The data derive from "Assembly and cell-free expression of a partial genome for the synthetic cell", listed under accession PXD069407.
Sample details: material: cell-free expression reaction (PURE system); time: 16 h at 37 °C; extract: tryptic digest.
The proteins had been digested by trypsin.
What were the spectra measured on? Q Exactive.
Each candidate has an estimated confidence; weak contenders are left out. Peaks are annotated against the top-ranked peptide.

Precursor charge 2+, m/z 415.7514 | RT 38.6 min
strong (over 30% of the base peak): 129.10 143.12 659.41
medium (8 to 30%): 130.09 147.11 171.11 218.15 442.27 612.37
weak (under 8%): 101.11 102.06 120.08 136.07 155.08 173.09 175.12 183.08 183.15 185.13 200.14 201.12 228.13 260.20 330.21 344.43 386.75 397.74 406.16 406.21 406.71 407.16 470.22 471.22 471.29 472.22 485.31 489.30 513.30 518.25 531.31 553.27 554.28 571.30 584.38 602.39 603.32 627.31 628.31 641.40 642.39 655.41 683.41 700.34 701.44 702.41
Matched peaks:
mz,ion
101.11,a1+
129.10,y1-H2O+
130.09,y1-NH3+
147.11,y1+
260.20,y2+
554.28,b5-NH3+
571.30,b5+
702.41,y6+
Peptide matches:
1. KVLDDLK (0.40)
2. other (0.60)
Precursor neutral mass: 829.488 Da